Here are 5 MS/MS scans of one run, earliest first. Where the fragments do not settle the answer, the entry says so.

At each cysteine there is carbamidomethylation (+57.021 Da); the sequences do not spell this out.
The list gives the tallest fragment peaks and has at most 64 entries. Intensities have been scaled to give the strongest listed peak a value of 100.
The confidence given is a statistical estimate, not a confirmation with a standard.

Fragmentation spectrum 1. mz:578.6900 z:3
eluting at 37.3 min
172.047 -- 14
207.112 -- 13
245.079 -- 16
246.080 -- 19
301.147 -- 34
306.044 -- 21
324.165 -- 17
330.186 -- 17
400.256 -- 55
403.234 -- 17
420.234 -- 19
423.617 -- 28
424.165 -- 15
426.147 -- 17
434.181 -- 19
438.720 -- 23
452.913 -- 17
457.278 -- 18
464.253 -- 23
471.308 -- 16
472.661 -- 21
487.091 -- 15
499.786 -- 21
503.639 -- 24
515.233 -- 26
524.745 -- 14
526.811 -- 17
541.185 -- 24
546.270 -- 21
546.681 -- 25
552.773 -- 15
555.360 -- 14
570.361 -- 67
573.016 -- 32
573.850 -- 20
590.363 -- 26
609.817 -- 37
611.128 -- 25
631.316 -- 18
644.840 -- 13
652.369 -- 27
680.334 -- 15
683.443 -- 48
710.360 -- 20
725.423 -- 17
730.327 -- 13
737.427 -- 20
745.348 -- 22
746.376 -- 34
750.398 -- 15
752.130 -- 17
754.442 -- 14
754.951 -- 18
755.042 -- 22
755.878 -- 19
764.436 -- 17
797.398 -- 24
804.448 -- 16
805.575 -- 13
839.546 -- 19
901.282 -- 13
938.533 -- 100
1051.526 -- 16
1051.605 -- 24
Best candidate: LLSQLKPN[+0.9840]GVLVAPVGK
Chance of being right: 0.70
Next best: something unlisted, 0.30
Annotation:
172.047 -- 14 <n/a>
207.112 -- 13 <n/a>
245.079 -- 16 <n/a>
246.080 -- 19 <n/a>
301.147 -- 34 <n/a>
306.044 -- 21 <n/a>
324.165 -- 17 <n/a>
330.186 -- 17 <n/a>
400.256 -- 55 <y4>
403.234 -- 17 <n/a>
420.234 -- 19 <n/a>
423.617 -- 28 <n/a>
424.165 -- 15 <n/a>
426.147 -- 17 <n/a>
434.181 -- 19 <n/a>
438.720 -- 23 <n/a>
452.913 -- 17 <n/a>
457.278 -- 18 <internal-SQLK>
464.253 -- 23 <n/a>
471.308 -- 16 <n/a>
472.661 -- 21 <n/a>
487.091 -- 15 <n/a>
499.786 -- 21 <n/a>
503.639 -- 24 <n/a>
515.233 -- 26 <n/a>
524.745 -- 14 <n/a>
526.811 -- 17 <n/a>
541.185 -- 24 <n/a>
546.270 -- 21 <n/a>
546.681 -- 25 <n/a>
552.773 -- 15 <n/a>
555.360 -- 14 <b5>
570.361 -- 67 <y6>
573.016 -- 32 <precursor-NH3^3+>
573.850 -- 20 <b11-H2O^2+>
590.363 -- 26 <y12^2+>
609.817 -- 37 <n/a>
611.128 -- 25 <n/a>
631.316 -- 18 <n/a>
644.840 -- 13 <n/a>
652.369 -- 27 <n/a>
680.334 -- 15 <n/a>
683.443 -- 48 <b6>
710.360 -- 20 <n/a>
725.423 -- 17 <n/a>
730.327 -- 13 <n/a>
737.427 -- 20 <n/a>
745.348 -- 22 <n/a>
746.376 -- 34 <n/a>
750.398 -- 15 <n/a>
752.130 -- 17 <n/a>
754.442 -- 14 <y15^2+>
754.951 -- 18 <y15^2+ isotope>
755.042 -- 22 <n/a>
755.878 -- 19 <n/a>
764.436 -- 17 <n/a>
797.398 -- 24 <n/a>
804.448 -- 16 <n/a>
805.575 -- 13 <n/a>
839.546 -- 19 <y9>
901.282 -- 13 <n/a>
938.533 -- 100 <n/a>
1051.526 -- 16 <n/a>
1051.605 -- 24 <b10>

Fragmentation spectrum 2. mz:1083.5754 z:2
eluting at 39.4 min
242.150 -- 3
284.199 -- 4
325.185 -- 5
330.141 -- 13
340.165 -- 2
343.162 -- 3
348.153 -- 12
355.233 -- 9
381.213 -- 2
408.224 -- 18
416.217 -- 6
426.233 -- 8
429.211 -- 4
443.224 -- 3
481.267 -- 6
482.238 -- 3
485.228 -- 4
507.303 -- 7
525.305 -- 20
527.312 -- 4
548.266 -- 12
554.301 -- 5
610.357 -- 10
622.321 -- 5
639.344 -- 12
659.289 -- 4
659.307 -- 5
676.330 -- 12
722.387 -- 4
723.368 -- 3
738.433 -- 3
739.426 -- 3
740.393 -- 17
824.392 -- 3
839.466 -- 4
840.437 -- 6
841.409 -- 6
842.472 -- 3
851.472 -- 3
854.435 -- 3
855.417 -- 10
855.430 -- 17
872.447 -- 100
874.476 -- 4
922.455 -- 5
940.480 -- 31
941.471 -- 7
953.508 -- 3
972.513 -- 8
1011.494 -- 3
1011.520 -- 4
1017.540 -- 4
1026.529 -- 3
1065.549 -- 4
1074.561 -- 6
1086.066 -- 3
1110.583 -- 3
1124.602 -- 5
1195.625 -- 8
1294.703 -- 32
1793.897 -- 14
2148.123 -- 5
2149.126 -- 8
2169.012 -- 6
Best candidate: AVLAPGTQTENLVPVQTVNTN
Chance of being right: 0.90
Annotation:
242.150 -- 3 <n/a>
284.199 -- 4 <b3>
325.185 -- 5 <internal-PVQ>
330.141 -- 13 <y3-H2O>
340.165 -- 2 <n/a>
343.162 -- 3 <n/a>
348.153 -- 12 <y3>
355.233 -- 9 <b4>
381.213 -- 2 <n/a>
408.224 -- 18 <n/a>
416.217 -- 6 <internal-TVNT>
426.233 -- 8 <internal-PVQT>
429.211 -- 4 <y4-H2O>
443.224 -- 3 <internal-QTVN>
481.267 -- 6 <n/a>
482.238 -- 3 <n/a>
485.228 -- 4 <n/a>
507.303 -- 7 <n/a>
525.305 -- 20 <internal-PVQTV>
527.312 -- 4 <n/a>
548.266 -- 12 <y5>
554.301 -- 5 <n/a>
610.357 -- 10 <b7>
622.321 -- 5 <n/a>
639.344 -- 12 <internal-PVQTVN>
659.289 -- 4 <n/a>
659.307 -- 5 <y6-NH3>
676.330 -- 12 <y6>
722.387 -- 4 <n/a>
723.368 -- 3 <n/a>
738.433 -- 3 <n/a>
739.426 -- 3 <n/a>
740.393 -- 17 <n/a>
824.392 -- 3 <n/a>
839.466 -- 4 <b9>
840.437 -- 6 <n/a>
841.409 -- 6 <n/a>
842.472 -- 3 <n/a>
851.472 -- 3 <n/a>
854.435 -- 3 <y8-H2O>
855.417 -- 10 <y8-NH3>
855.430 -- 17 <n/a>
872.447 -- 100 <y8>
874.476 -- 4 <n/a>
922.455 -- 5 <n/a>
940.480 -- 31 <n/a>
941.471 -- 7 <n/a>
953.508 -- 3 <y9-H2O>
972.513 -- 8 <n/a>
1011.494 -- 3 <n/a>
1011.520 -- 4 <n/a>
1017.540 -- 4 <n/a>
1026.529 -- 3 <n/a>
1065.549 -- 4 <n/a>
1074.561 -- 6 <precursor-H2O^2+>
1086.066 -- 3 <n/a>
1110.583 -- 3 <n/a>
1124.602 -- 5 <n/a>
1195.625 -- 8 <b12>
1294.703 -- 32 <b13>
1793.897 -- 14 <y17-H2O>
2148.123 -- 5 <n/a>
2149.126 -- 8 <n/a>
2169.012 -- 6 <n/a>

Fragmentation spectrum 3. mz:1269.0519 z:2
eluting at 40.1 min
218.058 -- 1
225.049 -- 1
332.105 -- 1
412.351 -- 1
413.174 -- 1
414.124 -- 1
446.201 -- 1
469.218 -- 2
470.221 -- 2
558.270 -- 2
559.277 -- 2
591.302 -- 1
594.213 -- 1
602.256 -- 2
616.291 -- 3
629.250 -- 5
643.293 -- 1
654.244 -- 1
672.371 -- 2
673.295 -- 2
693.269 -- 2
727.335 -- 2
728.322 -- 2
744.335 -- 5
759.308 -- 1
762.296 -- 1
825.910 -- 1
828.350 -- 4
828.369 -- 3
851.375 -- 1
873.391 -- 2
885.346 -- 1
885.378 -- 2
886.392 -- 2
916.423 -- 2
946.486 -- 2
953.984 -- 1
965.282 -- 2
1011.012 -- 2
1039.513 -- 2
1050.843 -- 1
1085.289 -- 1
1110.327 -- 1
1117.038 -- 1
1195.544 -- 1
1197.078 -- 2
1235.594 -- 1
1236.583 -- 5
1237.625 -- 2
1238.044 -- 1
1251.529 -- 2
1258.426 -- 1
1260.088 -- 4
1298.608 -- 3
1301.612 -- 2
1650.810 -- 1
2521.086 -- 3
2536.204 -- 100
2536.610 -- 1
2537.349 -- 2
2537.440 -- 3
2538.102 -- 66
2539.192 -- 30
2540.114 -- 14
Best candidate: GCNILDAQQFDDQETGQFFM[+15.9949]R at M+1
Chance of being right: 0.75
Next best: something unlisted, 0.25
Annotation:
218.058 -- 1 <b2>
225.049 -- 1 <n/a>
332.105 -- 1 <b3>
412.351 -- 1 <n/a>
413.174 -- 1 <n/a>
414.124 -- 1 <n/a>
446.201 -- 1 <n/a>
469.218 -- 2 <y3>
470.221 -- 2 <n/a>
558.270 -- 2 <b5>
559.277 -- 2 <b5 isotope>
591.302 -- 1 <n/a>
594.213 -- 1 <n/a>
602.256 -- 2 <n/a>
616.291 -- 3 <y4>
629.250 -- 5 <n/a>
643.293 -- 1 <n/a>
654.244 -- 1 <n/a>
672.371 -- 2 <n/a>
673.295 -- 2 <b6>
693.269 -- 2 <n/a>
727.335 -- 2 <n/a>
728.322 -- 2 <n/a>
744.335 -- 5 <b7>
759.308 -- 1 <n/a>
762.296 -- 1 <n/a>
825.910 -- 1 <n/a>
828.350 -- 4 <n/a>
828.369 -- 3 <n/a>
851.375 -- 1 <n/a>
873.391 -- 2 <n/a>
885.346 -- 1 <n/a>
885.378 -- 2 <n/a>
886.392 -- 2 <n/a>
916.423 -- 2 <n/a>
946.486 -- 2 <n/a>
953.984 -- 1 <n/a>
965.282 -- 2 <n/a>
1011.012 -- 2 <n/a>
1039.513 -- 2 <n/a>
1050.843 -- 1 <n/a>
1085.289 -- 1 <n/a>
1110.327 -- 1 <n/a>
1117.038 -- 1 <n/a>
1195.544 -- 1 <n/a>
1197.078 -- 2 <n/a>
1235.594 -- 1 <n/a>
1236.583 -- 5 <n/a>
1237.625 -- 2 <n/a>
1238.044 -- 1 <n/a>
1251.529 -- 2 <n/a>
1258.426 -- 1 <n/a>
1260.088 -- 4 <n/a>
1298.608 -- 3 <n/a>
1301.612 -- 2 <n/a>
1650.810 -- 1 <n/a>
2521.086 -- 3 <n/a>
2536.204 -- 100 <n/a>
2536.610 -- 1 <n/a>
2537.349 -- 2 <n/a>
2537.440 -- 3 <n/a>
2538.102 -- 66 <n/a>
2539.192 -- 30 <n/a>
2540.114 -- 14 <n/a>

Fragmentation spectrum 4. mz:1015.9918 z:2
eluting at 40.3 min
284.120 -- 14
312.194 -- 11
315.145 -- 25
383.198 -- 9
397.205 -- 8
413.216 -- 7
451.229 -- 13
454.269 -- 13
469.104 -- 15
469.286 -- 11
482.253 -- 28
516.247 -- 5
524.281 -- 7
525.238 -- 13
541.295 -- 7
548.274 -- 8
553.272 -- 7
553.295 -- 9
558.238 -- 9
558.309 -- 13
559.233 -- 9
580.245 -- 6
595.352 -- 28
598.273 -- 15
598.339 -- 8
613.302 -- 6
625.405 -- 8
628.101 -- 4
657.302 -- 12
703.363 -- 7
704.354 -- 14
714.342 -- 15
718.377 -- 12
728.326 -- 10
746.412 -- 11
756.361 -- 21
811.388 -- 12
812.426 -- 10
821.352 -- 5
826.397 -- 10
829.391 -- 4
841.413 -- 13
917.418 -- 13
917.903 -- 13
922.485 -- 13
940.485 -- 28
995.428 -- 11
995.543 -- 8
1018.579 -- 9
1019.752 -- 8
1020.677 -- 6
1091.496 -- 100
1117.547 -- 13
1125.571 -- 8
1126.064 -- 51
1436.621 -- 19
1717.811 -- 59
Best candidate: not identified

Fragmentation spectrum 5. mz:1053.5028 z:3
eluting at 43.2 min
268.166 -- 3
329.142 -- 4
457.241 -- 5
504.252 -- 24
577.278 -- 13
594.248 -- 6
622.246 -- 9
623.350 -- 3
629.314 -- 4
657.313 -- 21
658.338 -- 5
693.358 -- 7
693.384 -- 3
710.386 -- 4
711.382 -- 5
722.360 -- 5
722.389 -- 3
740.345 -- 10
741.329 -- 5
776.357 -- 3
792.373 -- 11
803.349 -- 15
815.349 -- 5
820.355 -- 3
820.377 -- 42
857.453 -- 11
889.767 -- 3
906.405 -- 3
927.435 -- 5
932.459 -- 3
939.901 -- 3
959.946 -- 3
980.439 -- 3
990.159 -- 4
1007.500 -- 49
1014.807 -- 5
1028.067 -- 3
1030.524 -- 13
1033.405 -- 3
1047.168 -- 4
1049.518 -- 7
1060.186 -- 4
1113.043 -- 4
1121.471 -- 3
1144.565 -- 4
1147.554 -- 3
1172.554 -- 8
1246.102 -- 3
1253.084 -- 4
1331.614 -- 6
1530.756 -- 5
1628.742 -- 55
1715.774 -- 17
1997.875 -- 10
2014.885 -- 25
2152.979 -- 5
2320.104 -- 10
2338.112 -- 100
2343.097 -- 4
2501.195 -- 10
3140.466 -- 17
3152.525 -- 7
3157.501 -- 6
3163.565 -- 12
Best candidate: NLTQEAYPILGGNASPSNSGYPAVYDVM[+15.9949]GR at M+1
Chance of being right: 0.35
Next best: something unlisted, 0.65
Annotation:
268.166 -- 3 <internal-PAV>
329.142 -- 4 <n/a>
457.241 -- 5 <b4>
504.252 -- 24 <n/a>
577.278 -- 13 <n/a>
594.248 -- 6 <n/a>
622.246 -- 9 <n/a>
623.350 -- 3 <n/a>
629.314 -- 4 <n/a>
657.313 -- 21 <b6>
658.338 -- 5 <n/a>
693.358 -- 7 <n/a>
693.384 -- 3 <n/a>
710.386 -- 4 <n/a>
711.382 -- 5 <n/a>
722.360 -- 5 <n/a>
722.389 -- 3 <n/a>
740.345 -- 10 <n/a>
741.329 -- 5 <n/a>
776.357 -- 3 <n/a>
792.373 -- 11 <n/a>
803.349 -- 15 <b7-NH3>
815.349 -- 5 <n/a>
820.355 -- 3 <n/a>
820.377 -- 42 <b7>
857.453 -- 11 <n/a>
889.767 -- 3 <n/a>
906.405 -- 3 <n/a>
927.435 -- 5 <n/a>
932.459 -- 3 <n/a>
939.901 -- 3 <n/a>
959.946 -- 3 <n/a>
980.439 -- 3 <n/a>
990.159 -- 4 <n/a>
1007.500 -- 49 <n/a>
1014.807 -- 5 <n/a>
1028.067 -- 3 <n/a>
1030.524 -- 13 <b9>
1033.405 -- 3 <n/a>
1047.168 -- 4 <precursor-H2O^3+>
1049.518 -- 7 <n/a>
1060.186 -- 4 <n/a>
1113.043 -- 4 <n/a>
1121.471 -- 3 <n/a>
1144.565 -- 4 <n/a>
1147.554 -- 3 <n/a>
1172.554 -- 8 <n/a>
1246.102 -- 3 <n/a>
1253.084 -- 4 <n/a>
1331.614 -- 6 <n/a>
1530.756 -- 5 <n/a>
1628.742 -- 55 <y15>
1715.774 -- 17 <y16>
1997.875 -- 10 <y20-NH3>
2014.885 -- 25 <y20>
2152.979 -- 5 <n/a>
2320.104 -- 10 <y23-H2O>
2338.112 -- 100 <y23>
2343.097 -- 4 <n/a>
2501.195 -- 10 <y24>
3140.466 -- 17 <n/a>
3152.525 -- 7 <n/a>
3157.501 -- 6 <precursor>
3163.565 -- 12 <n/a>

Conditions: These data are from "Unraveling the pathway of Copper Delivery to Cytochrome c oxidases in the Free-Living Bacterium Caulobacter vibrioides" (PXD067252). The sample comes from Caulobacter vibrioides NA1000. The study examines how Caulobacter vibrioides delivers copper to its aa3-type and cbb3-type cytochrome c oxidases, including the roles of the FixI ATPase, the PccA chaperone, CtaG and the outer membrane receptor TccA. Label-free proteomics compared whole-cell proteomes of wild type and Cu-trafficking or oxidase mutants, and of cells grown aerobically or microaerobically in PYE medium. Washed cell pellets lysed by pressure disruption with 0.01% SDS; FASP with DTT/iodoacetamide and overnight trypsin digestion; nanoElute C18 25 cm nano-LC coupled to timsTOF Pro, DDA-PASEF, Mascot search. Sample details: strain: NA1000; material: whole cells. The digest was prepared with trypsin. MS used: timsTOF Pro.